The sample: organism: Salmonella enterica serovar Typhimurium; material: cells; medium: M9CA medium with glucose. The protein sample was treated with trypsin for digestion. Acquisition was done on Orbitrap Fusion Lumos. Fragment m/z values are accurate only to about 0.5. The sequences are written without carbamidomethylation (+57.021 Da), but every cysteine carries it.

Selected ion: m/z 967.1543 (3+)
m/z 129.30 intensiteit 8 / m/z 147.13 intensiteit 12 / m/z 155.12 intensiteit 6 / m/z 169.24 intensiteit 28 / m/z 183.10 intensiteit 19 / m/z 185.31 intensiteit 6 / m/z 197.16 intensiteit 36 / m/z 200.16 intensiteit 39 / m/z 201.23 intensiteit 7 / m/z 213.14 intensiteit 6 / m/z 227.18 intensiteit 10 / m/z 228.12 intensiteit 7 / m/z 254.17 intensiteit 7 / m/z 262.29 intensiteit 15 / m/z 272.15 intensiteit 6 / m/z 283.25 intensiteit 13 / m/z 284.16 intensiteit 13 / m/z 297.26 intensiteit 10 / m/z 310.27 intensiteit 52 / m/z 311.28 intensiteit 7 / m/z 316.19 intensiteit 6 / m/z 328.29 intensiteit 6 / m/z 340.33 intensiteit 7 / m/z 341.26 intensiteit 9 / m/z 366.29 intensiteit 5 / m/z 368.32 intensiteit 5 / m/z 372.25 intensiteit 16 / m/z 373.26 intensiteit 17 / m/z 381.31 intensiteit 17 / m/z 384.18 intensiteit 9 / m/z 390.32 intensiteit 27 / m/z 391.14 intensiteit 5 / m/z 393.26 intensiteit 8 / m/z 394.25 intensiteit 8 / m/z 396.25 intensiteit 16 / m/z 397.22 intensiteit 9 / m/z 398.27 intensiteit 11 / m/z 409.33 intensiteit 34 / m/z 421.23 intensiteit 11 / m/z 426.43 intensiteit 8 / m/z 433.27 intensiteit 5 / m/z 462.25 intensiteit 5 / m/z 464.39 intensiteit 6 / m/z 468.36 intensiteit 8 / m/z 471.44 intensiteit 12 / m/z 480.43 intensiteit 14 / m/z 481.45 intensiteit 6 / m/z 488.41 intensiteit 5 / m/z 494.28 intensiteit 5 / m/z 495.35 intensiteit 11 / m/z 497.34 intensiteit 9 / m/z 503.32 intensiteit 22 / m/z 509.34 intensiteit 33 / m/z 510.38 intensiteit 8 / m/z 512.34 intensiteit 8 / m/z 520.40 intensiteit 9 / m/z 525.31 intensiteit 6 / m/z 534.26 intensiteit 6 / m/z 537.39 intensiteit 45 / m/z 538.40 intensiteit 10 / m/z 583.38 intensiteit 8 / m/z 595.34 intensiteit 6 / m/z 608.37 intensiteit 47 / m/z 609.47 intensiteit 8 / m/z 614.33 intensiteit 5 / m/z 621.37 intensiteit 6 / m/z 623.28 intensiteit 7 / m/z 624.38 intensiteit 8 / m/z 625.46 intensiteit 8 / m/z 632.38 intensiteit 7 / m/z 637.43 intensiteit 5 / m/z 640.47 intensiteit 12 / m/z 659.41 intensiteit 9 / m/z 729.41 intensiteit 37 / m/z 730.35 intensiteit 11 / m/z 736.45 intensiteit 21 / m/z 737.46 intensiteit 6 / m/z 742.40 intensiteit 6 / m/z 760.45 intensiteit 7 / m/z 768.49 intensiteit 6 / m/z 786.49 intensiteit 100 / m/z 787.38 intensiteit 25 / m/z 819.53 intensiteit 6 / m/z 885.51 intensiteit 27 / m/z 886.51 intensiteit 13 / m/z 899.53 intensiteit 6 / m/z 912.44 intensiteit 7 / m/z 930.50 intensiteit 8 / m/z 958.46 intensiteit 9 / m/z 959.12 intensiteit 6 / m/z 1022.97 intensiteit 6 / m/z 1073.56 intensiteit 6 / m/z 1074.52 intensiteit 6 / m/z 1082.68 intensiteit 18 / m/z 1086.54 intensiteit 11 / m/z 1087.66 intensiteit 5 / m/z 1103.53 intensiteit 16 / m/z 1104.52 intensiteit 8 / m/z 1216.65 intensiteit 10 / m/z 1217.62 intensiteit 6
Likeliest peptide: AQPVLVQPGQTGAM[+15.9949]TSTLW[+31.9898]VGPEIQDK (confidence 90%)
Elemental formula: C126H203N33O43S | Calculated mass: 2898.4433 Da | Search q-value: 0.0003
Peak annotations:
- 147.13: y(1)
- 183.10: b(2)-NH3
- 200.16: b(2)
- 262.29: y(2)
- 297.26: b(3)
- 372.25: y(3)-H2O
- 390.32: y(3)
- 391.14: y(3) iso1
- 396.25: b(4)
- 503.32: y(4)
- 509.34: b(5)
- 510.38: b(5) iso1
- 608.37: b(6)
- 609.47: b(6) iso1
- 614.33: y(5)-H2O
- 624.38: b(13) 2+
- 632.38: y(5)
- 659.41: y(11) 2+
- 729.41: y(6)
- 730.35: y(6) iso1
- 736.45: b(7)
- 737.46: b(7) iso1
- 768.49: y(7)-H2O
- 786.49: y(7)
- 787.38: y(7) iso1
- 885.51: y(8)
- 886.51: y(8) iso1
- 1082.68: y(20) 2+
- 1086.54: y(9)-NH3 or b(21) 2+
- 1103.53: y(9)
- 1104.52: y(9) iso1
- 1216.65: y(10)
- 1217.62: y(10) iso1